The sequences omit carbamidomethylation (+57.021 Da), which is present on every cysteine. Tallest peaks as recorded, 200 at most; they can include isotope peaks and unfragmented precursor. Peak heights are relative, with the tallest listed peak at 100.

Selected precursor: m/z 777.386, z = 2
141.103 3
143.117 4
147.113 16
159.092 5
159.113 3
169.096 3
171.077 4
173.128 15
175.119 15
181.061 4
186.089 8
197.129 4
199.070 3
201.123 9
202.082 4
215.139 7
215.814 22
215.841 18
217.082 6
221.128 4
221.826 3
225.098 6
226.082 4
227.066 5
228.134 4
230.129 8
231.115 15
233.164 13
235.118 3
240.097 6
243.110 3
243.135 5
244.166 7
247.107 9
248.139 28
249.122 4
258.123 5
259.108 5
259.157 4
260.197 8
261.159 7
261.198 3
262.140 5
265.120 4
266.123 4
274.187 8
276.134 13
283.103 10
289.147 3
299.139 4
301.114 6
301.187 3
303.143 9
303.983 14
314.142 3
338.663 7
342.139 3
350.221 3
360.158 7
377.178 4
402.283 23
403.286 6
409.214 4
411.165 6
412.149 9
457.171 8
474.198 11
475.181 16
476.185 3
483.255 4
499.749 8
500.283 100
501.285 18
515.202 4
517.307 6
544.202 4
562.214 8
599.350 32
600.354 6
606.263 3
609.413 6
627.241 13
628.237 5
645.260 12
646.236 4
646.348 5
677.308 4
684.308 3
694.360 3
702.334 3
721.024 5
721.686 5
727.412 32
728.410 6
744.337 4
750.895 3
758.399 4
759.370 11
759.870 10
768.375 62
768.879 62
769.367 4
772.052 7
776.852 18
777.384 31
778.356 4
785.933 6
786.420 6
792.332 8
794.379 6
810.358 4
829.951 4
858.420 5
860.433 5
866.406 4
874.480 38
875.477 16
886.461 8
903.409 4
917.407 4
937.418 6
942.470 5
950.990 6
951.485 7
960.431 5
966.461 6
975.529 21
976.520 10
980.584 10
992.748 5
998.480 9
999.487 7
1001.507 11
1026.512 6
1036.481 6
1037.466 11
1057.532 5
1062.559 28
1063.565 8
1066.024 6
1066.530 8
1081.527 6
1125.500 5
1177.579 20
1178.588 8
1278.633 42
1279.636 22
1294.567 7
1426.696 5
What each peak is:
175.119 → y1 +R
500.283 → y4 +PVQ(deam)
599.350 → y5 +V
727.412 → y6 +Q
874.480 → y7 +F
975.529 → y8 +T
1062.559 → y9 +S
1177.579 → y10 +D
1278.633 → y11 +T
276.134 → b2 +QF
377.178 → b3 +T
483.255 → y4-17
258.123 → b2-18
259.108 → b2-17
360.158 → b3-17
474.198 → b4-18
475.181 → b4-17
562.214 → b5-17
937.418 → b8-18
1036.481 → b9-18
1037.466 → b9-17
248.139 → a2
768.375 → prec-18(2+)
777.384 → prec(2+)
197.129 → VP internal
199.070 → TD-18 internal
217.082 → TD internal
221.128 → FT-28 internal
228.134 → QV internal
231.115 → FT-18 internal
249.122 → FT internal
476.185 → b4-17 isotope
501.285 → y4 isotope
600.354 → y5 isotope
728.410 → y6 isotope
768.879 → prec-18(2+) isotope
875.477 → y7 isotope
1063.565 → y9 isotope
1178.588 → y10 isotope
1279.636 → y11 isotope
Possible identities:
#1 QFTDSTFQVPVQ(deam)R [0.95]
Theoretical neutral mass: 1552.7522 Da | Intensity explained: 51% | Backbone bonds with an ion: 9 of 12 | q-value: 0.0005 | Observed mass: 1552.757 Da

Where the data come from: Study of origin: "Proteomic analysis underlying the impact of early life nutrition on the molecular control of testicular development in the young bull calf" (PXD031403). Taxon: Bos taurus. The sample: material: testes parenchyma. Enzymatic digestion was performed using trypsin. Fragment spectra were generated by HCD and measured on Q Exactive.